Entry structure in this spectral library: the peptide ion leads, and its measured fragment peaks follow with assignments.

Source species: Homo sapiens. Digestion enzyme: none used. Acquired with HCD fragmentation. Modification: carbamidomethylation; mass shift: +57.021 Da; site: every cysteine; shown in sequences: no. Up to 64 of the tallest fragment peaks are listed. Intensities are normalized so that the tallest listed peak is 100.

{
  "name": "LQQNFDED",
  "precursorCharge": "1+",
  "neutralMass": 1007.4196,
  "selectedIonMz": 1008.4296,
  "mass_to_charge": [225.124, 242.150, 243.109, 245.077, 257.125, 262.119, 263.089, 353.182, 354.141, 360.104, 370.208, 371.167, 373.151, 377.145, 378.114, 390.177, 392.145, 399.163, 456.256, 467.225, 473.214, 484.251, 486.234, 487.194, 488.177, 501.209, 503.262, 505.204, 506.188, 507.172, 525.182, 586.298, 596.284, 597.267, 599.209, 603.325, 613.309, 614.293, 616.236, 617.220, 631.320, 633.261, 634.247, 639.225, 711.310, 712.293, 729.320, 730.303, 732.246, 746.348, 747.330, 749.274, 750.257, 767.284, 840.353, 841.337, 857.378, 858.362, 875.391, 877.332, 895.344, 973.394, 990.416, 991.401],
  "rel_int": [10, 55, 38, 22, 14, 17, 11, 7, 11, 10, 62, 9, 16, 12, 16, 26, 9, 11, 8, 23, 10, 62, 9, 12, 33, 23, 10, 42, 22, 7, 12, 21, 7, 8, 10, 29, 11, 32, 15, 27, 100, 9, 26, 36, 9, 7, 31, 7, 8, 60, 12, 40, 16, 97, 9, 9, 12, 31, 49, 8, 10, 17, 27, 35],
  "ann": ["", "b2", "int(QN)", "y2-H2O", "int(QQ)", "int(NF)", "y2", "", "", "y3-H2O", "b3", "int(QQN)", "", "int(NFD)", "y3", "int(QNF)", "int(FDE)", "", "a4", "b4-NH3", "", "b4", "", "", "", "", "", "int(QNFD)", "int(NFDE)", "y4-H2O", "y4", "", "", "", "", "a5", "b5-H2O", "b5-NH3", "", "", "b5", "", "", "y5", "", "", "b6-NH3", "", "", "b6", "", "y6-H2O", "y6-NH3", "y6", "", "", "b7-H2O", "b7-NH3", "b7", "y7-H2O", "y7", "", "parent-H2O", "parent-NH3"]
}
Probability correct: 99%

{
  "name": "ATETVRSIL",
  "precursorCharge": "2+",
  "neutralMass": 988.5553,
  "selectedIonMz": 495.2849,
  "mass_to_charge": [120.080, 123.080, 127.039, 129.018, 132.102, 133.086, 136.063, 145.097, 155.034, 155.082, 169.050, 173.044, 173.093, 177.087, 182.081, 187.060, 213.123, 215.055, 220.079, 221.083, 222.075, 231.097, 233.066, 261.103, 263.104, 275.113, 284.124, 295.165, 301.126, 303.110, 321.100, 327.203, 333.090, 334.728, 346.176, 364.120, 365.123, 366.129, 385.164, 389.217, 399.139, 403.188, 405.107, 406.734, 415.741, 420.147, 420.731, 431.104, 449.141, 451.165, 459.131, 477.175, 478.116, 485.648, 485.761, 486.182, 486.280, 488.319, 546.221, 579.123, 587.387, 688.437, 817.478, 858.471],
  "rel_int": [6, 6, 29, 9, 9, 11, 15, 15, 31, 10, 57, 6, 23, 5, 7, 33, 5, 12, 5, 7, 17, 7, 24, 6, 13, 10, 11, 10, 5, 13, 58, 5, 7, 5, 8, 20, 60, 100, 5, 5, 6, 8, 12, 7, 10, 7, 6, 7, 24, 8, 14, 91, 6, 5, 5, 10, 15, 7, 5, 5, 7, 23, 23, 5],
  "ann": ["", "", "", "", "y1", "", "", "a2", "", "b2-H2O", "", "", "b2", "", "", "", "", "", "", "", "", "", "", "", "", "", "b3-H2O", "", "", "", "", "", "", "", "", "", "", "", "", "", "", "", "", "", "", "", "b8-H2O^2", "", "", "", "", "", "", "", "", "", "parent-H2O^2", "y4", "", "", "y5", "y6", "y7", "b8"]
}
Probability correct: 99%

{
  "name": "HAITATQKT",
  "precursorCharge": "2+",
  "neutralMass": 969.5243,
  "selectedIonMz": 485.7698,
  "mass_to_charge": [129.103, 130.050, 138.066, 147.077, 148.061, 181.109, 207.132, 209.104, 226.119, 239.150, 240.135, 244.108, 248.161, 257.161, 259.092, 262.104, 277.103, 278.106, 285.146, 289.158, 303.157, 304.161, 322.155, 322.188, 363.698, 400.200, 404.205, 407.149, 408.152, 408.721, 417.235, 417.727, 421.220, 426.240, 428.213, 435.246, 440.250, 464.257, 467.262, 468.248, 470.191, 471.254, 476.261, 476.681, 476.764, 477.744, 478.261, 479.882, 494.271, 537.195, 538.197, 577.310, 595.321, 648.229, 649.353, 666.239, 667.239, 705.369, 723.379, 762.437, 833.474, 892.329, 909.342, 910.342],
  "rel_int": [39, 3, 3, 4, 4, 4, 2, 22, 3, 3, 12, 14, 12, 3, 3, 6, 3, 3, 4, 3, 4, 6, 3, 7, 8, 3, 3, 3, 4, 5, 3, 3, 33, 5, 3, 4, 3, 3, 9, 14, 3, 2, 7, 3, 31, 8, 2, 3, 5, 3, 4, 6, 6, 6, 5, 7, 8, 9, 19, 13, 7, 5, 8, 100],
  "ann": ["", "", "", "", "", "a2", "", "b2", "", "", "", "", "y2", "", "", "", "", "", "", "b6-H2O^2", "", "", "", "b3", "", "", "", "", "", "", "", "b8-NH3^2", "", "b8^2", "", "", "", "", "", "", "", "", "b5-H2O", "", "parent-H2O^2", "", "", "", "b5", "", "", "b6-H2O", "b6", "", "y6", "", "", "b7-H2O", "b7", "y7", "y8", "", "", ""]
}
Probability correct: 99%